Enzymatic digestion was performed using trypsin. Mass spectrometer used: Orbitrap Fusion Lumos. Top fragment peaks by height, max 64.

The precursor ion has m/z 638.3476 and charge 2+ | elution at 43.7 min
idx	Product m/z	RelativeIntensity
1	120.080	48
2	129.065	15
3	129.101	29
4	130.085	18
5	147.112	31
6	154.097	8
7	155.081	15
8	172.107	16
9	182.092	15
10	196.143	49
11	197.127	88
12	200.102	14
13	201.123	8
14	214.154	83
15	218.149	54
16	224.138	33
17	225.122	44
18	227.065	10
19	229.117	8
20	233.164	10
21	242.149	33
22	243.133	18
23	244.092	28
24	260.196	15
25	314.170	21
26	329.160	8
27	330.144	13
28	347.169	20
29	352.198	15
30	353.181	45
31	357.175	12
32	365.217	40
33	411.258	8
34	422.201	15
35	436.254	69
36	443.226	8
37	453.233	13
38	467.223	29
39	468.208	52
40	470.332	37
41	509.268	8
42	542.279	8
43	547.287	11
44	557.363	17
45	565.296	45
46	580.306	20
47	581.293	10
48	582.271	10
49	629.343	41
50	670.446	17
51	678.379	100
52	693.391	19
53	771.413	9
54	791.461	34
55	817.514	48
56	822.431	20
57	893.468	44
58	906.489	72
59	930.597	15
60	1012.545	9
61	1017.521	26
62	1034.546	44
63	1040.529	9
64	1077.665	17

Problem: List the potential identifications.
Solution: QLQDILEAFAK
How sure: 0.99

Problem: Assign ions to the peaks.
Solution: immonium F 120.080; y1-H2O 129.101; y1-NH3 130.085; y1 147.112; y2-NH3 201.123; a2 214.154; y2 218.149; b2-H2O 224.138; b2-NH3 225.122; DI internal 229.117; b2 242.149; LE internal 243.133; QD internal 244.092; LEA internal 314.170; b3-H2O 352.198; b3-NH3 353.181; LQD internal 357.175; y3 365.217; y4 436.254; b4-H2O 467.223; b4-NH3 468.208; y9-NH3^2 509.268; y5-H2O 547.287; y5 565.296; b5-H2O 580.306; b5-NH3 581.293; precursor-H2O^2 629.343; y6 678.379; b6-H2O 693.391; y7 791.461; b7-H2O 822.431; b8-H2O 893.468; y8 906.489; y9-NH3 1017.521; y9 1034.546; b9-H2O 1040.529
Probable second peptide in the scan: QAFLFLSPIIK (2+), giving b2 200.102; y2 260.196; b3 347.169; y4 470.332; y5 557.363; y6 670.446; y7 817.514; y8 930.597; y9 1077.665